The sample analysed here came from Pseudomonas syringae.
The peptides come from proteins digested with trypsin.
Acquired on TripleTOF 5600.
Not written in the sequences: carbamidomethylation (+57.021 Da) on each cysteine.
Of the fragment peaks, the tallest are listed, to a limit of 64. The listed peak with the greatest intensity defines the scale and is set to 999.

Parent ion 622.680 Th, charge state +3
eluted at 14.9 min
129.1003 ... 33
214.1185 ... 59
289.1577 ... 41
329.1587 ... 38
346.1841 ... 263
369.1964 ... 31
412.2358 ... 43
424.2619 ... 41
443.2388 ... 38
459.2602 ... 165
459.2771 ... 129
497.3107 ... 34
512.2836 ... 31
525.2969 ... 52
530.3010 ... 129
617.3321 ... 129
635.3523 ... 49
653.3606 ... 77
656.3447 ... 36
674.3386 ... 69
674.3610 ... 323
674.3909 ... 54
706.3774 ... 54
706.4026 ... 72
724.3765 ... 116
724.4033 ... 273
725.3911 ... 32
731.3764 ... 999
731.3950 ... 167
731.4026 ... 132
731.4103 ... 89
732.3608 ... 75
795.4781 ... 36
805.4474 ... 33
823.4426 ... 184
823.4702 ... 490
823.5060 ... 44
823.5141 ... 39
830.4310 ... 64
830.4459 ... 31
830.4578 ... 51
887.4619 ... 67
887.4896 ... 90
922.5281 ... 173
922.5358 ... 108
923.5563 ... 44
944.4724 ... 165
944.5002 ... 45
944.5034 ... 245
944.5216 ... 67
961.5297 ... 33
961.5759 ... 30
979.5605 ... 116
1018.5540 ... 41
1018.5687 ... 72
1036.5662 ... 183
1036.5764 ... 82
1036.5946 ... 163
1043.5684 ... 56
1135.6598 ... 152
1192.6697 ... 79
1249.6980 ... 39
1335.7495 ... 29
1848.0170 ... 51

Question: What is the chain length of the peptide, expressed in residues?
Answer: A total of 23 residues.

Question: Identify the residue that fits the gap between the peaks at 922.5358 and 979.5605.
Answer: The residue mass of glycine (G) is 57.0215, which matches the gap of 57.0247.

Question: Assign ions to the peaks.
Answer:
m/z 214.1185: GGV internal
m/z 289.1577: y3
m/z 329.1587: y4-17
m/z 346.1841: y4
m/z 459.2602: y5
m/z 497.3107: a6
m/z 525.2969: b6
m/z 530.3010: y6
m/z 617.3321: y7
m/z 635.3523: b8-18
m/z 653.3606: b8
m/z 656.3447: y8-18
m/z 674.3610: y8
m/z 706.3774: b9-18
m/z 724.4033: b9
m/z 731.3764: y9
m/z 795.4781: a10
m/z 805.4474: b10-18
m/z 823.4702: b10
m/z 830.4459: y10
m/z 887.4619: y11
m/z 922.5358: b11
m/z 944.5002: y12
m/z 961.5297: b12-18
m/z 979.5605: b12
m/z 1018.5687: b13-18
m/z 1036.5764: b13
m/z 1043.5684: y13
m/z 1135.6598: b14
m/z 1192.6697: b15
m/z 1249.6980: b16

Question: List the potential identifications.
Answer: TPIGGVAGAVVGGVGGSAIGGGR
Confidence: secure, 99%

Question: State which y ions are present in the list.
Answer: y3, y4, y5, y6, y7, y8, y9, y10, y11, y12 and y13.

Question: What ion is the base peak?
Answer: The peak at m/z 731.3764 is the ion y9, which here means the last 9 residues (GGSAIGGGR), charge 1+.

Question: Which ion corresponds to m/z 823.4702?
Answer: Peak at m/z 823.4702, assigned b10: the first 10 residues (TPIGGVAGAV), charge 1+.

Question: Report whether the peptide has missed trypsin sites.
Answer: Zero.